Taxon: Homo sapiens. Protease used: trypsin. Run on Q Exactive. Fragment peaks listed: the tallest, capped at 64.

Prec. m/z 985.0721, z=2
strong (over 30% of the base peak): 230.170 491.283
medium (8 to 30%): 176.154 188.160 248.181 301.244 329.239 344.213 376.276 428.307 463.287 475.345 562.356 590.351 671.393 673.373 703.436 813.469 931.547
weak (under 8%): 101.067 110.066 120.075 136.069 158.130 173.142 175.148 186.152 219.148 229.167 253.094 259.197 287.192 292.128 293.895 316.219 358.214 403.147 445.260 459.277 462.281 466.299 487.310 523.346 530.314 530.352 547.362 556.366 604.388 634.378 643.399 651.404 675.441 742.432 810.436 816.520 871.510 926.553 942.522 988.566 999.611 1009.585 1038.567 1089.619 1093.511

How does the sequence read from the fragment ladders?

The precursor's neutral mass is 1968.130 Da, given m/z 985.0721 and charge 2+.

Here is the y series, read from the C-terminus and starting from water plus a proton (19.018):
y1 376.276: +357.258 = K(+229.16)
y2 523.346: +147.070 = F
y3 651.404: +128.058 = Q
y5 942.522: +291.118 = a gap that could be Q + Y
From the final y ion to the whole peptide (MH+): 1026.61 = a stretch that the mass alone does not identify

Reading the b ions from the N-terminus, with a proton (1.007) as the start:
b1 329.239: +328.232 = V with the terminal +229.16
b2 428.307: +99.068 = V
b3 556.366: +128.059 = Q
b4 671.393: +115.027 = D
b5 742.432: +71.039 = A
b6 813.469: +71.037 = A
b7 926.553: +113.084 = L/I

From b 926.553, y 942.522 and the neutral mass: 101.07 = T

Putting the steps together: [TMT6plex]-VVQDAALT(291.118 Da)QFK[TMT6plex]. This is not a full sequence. L = Leu or Ile.

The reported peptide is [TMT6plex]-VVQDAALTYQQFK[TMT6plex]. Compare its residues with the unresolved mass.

YQ weighs 291.122, for the gap of 291.118.
The whole peptide comes to 1968.109 Da, against 1968.130 measured.

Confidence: 90%
Assignments: 376.276 y1, 523.346 y2, 651.404 y3, 942.522 y5, 329.239 b1, 428.307 b2, 556.366 b3, 671.393 b4, 742.432 b5, 813.469 b6, 926.553 b7, 634.378 y3-17, 1009.585 b8-18, 301.244 a1, 643.399 a4, 230.170 intact tag